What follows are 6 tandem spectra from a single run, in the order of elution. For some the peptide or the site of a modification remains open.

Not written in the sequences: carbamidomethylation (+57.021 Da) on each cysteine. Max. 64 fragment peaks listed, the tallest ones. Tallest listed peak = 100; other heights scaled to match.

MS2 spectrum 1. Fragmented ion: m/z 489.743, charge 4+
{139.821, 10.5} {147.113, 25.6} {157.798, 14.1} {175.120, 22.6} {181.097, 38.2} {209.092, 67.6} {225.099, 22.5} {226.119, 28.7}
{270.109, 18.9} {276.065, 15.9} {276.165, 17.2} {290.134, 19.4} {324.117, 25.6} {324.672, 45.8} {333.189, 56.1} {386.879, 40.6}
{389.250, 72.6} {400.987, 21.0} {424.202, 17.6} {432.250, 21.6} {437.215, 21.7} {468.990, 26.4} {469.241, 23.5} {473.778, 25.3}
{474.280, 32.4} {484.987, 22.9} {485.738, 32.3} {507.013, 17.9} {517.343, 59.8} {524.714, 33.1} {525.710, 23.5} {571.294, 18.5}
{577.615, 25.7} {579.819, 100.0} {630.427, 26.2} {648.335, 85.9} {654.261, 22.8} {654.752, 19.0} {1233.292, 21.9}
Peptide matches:
1. QPDAM[Oxidation]THPDGMQIKITR picked at isotope +1 [0.98]
PTMs: oxidation on M5; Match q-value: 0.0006
Assigned peaks:
- 175.120: y1
- 209.092: b2-NH3
- 226.119: b2
- 270.109: internal PDG
- 276.165: y2
- 324.117: b3-NH3
- 386.879: y10 3+
- 389.250: y3
- 473.778: y8 2+
- 474.280: y8 2+ isotope
- 484.987: prec-H2O 4+
- 517.343: y4
- 524.714: b10-H2O 2+
- 579.819: y10 2+
- 630.427: y5
- 648.335: y11 2+
- 654.261: b12-H2O 2+
- 654.752: b12-NH3 2+

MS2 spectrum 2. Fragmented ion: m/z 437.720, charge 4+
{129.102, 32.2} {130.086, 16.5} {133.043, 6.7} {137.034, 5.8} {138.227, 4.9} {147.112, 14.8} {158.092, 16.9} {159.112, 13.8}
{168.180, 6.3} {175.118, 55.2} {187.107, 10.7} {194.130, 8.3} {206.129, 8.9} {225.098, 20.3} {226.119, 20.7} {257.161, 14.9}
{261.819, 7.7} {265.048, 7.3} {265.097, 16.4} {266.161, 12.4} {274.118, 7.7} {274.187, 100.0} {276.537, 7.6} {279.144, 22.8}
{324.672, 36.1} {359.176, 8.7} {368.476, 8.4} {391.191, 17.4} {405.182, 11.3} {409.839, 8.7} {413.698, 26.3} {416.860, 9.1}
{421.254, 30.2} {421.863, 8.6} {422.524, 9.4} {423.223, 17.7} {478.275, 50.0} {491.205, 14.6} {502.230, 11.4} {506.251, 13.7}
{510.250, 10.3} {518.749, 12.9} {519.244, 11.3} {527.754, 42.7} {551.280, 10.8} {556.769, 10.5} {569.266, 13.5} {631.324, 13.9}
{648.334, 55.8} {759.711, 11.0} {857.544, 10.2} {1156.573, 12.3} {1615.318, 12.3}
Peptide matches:
1. KEGIHTCLDTNGFVR picked at isotope +1 [0.85]
2. KEGIHTCLDTN[Deamidated]GFVR [0.05]
PTMs: only the fixed ones; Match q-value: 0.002
Assigned peaks, assuming the first:
- 133.043: imm C(cam)
- 158.092: y1-NH3
- 175.118: y1
- 257.161: y2-NH3
- 274.187: y2
- 324.672: b6-H2O 2+
- 405.182: b7-NH3 2+
- 413.698: b7 2+
- 421.254: y3
- 478.275: y4
- 518.749: b9-H2O 2+
- 519.244: b9-NH3 2+
- 527.754: b9 2+
- 569.266: b10-H2O 2+

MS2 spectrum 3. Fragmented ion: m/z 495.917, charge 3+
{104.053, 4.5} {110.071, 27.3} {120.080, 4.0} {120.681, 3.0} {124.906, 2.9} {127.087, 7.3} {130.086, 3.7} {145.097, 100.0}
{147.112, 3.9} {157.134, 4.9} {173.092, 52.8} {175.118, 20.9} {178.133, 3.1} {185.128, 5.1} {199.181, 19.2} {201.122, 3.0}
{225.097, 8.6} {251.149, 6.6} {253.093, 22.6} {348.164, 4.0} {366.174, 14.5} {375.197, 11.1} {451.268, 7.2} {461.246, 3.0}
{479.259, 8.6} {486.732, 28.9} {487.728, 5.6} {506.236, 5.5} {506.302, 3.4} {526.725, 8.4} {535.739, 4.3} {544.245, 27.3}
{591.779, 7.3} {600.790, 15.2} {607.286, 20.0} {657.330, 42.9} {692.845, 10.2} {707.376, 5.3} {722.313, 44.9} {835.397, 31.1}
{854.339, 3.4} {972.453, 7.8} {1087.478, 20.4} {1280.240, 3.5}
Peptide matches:
1. TALVT[Formyl]HLDTMAER [0.90]
PTMs: formylation on T5; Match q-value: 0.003
Assigned peaks:
- 104.053: imm M
- 110.071: imm H
- 145.097: a2
- 157.134: internal AL-CO
- 173.092: b2
- 175.118: y1
- 185.128: internal AL
- 251.149: internal HL
- 348.164: internal VT[Formyl]H-H2O
- 366.174: internal VT[Formyl]H
- 375.197: y3
- 479.259: internal LVT[Formyl]H
- 486.732: y8 2+
- 506.236: y4
- 591.779: y10-H2O 2+
- 600.790: y10 2+
- 607.286: y5
- 657.330: y11 2+
- 692.845: y12 2+
- 722.313: y6
- 835.397: y7
- 972.453: y8

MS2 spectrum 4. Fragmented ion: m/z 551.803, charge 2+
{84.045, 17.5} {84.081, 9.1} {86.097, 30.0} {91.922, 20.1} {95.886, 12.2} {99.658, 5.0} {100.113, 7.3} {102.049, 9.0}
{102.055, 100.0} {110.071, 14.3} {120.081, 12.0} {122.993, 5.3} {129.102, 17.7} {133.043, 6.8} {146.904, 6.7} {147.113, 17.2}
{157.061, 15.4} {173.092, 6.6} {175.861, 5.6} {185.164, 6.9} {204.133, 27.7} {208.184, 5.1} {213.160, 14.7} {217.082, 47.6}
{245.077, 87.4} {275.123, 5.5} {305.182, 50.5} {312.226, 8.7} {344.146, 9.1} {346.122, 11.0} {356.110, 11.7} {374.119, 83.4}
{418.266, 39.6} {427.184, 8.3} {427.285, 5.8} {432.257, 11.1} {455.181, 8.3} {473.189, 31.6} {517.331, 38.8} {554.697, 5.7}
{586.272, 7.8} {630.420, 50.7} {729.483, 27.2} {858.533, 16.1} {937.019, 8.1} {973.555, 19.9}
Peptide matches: not identified

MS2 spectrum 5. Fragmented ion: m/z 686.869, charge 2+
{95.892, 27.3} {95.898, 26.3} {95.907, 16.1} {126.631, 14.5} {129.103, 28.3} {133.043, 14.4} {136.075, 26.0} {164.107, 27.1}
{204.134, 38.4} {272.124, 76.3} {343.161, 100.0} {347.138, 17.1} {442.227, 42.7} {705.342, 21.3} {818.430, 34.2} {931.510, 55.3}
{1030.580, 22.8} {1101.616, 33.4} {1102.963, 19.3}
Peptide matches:
1. [Formyl]-GSVAVLIKDEEGK [0.85]
PTMs: formylation on the N-terminus; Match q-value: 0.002
Assigned peaks:
- 129.103: y1-H2O
- 204.134: y2
- 272.124: b3
- 343.161: b4
- 442.227: b5
- 705.342: y6
- 818.430: y7
- 931.510: y8
- 1030.580: y9
- 1101.616: y10

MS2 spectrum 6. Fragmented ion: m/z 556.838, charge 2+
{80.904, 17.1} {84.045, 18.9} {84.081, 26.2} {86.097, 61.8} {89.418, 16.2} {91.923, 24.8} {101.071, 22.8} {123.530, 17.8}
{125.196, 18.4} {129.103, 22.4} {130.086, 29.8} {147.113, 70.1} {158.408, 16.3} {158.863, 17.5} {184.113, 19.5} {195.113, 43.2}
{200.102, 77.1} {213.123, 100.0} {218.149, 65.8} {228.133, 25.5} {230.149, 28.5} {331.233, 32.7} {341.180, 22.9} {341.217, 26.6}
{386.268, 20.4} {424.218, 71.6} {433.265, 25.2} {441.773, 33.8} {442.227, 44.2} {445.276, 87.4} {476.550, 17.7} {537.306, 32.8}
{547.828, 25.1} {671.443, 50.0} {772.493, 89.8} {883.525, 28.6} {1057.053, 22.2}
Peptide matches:
1. [Formyl]-IAQTLLNLAK [0.90]
PTMs: formylation on the N-terminus; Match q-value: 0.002
Assigned peaks:
- 84.045: imm Q-NH3
- 84.081: imm K-NH3
- 86.097: imm L/I
- 101.071: imm Q
- 129.103: y1-H2O
- 130.086: y1-NH3
- 147.113: y1
- 195.113: b2-H2O
- 200.102: internal AQ
- 213.123: b2
- 218.149: y2
- 228.133: internal LN
- 331.233: y3
- 341.180: b3
- 341.217: internal LLN
- 424.218: b4-H2O
- 441.773: y8-H2O 2+
- 442.227: b4
- 445.276: y4
- 537.306: b5-H2O
- 547.828: prec-H2O 2+
- 671.443: y6
- 772.493: y7
- 883.525: y8-NH3

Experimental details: Proteins were cut into peptides with trypsin. Instrument: Q Exactive, HCD.